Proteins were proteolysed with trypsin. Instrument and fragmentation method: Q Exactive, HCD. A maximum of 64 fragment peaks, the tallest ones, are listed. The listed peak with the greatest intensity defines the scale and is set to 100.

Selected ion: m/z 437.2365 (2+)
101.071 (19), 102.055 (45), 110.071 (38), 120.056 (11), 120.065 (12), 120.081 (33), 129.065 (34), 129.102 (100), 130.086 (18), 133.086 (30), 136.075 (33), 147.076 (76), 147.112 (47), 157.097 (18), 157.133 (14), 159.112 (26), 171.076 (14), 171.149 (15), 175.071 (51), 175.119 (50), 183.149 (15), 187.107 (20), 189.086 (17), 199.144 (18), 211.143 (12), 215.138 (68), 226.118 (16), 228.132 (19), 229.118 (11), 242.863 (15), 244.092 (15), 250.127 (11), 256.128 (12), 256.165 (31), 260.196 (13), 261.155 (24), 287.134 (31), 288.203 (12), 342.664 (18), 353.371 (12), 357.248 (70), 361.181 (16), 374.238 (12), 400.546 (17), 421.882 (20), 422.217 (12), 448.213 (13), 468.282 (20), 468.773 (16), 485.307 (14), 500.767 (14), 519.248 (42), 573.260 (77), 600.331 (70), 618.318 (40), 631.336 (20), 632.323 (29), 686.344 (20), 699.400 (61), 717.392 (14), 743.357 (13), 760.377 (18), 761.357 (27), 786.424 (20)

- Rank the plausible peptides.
  SSVDQPLK
Probability correct: 99%
Not ruled out: none in contention

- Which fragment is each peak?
  147.112 is y1, 260.196 is y2, 357.248 is y3, 485.307 is y4, 600.331 is y5, 699.400 is y6, 786.424 is y7, 175.071 is b2, 129.102 is y1-H2O, 130.086 is y1-NH3, 468.282 is y4-NH3, 256.128 is b3-H2O, 147.076 is a2, 101.071 is imm(Q)

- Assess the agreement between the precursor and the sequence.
  -2.2 ppm, based on a calculated m/z of 437.2374.

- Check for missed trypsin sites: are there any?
  None were missed.

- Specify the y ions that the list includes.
  y1, y2, y3, y4, y5, y6 and y7.

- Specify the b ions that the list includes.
  b2.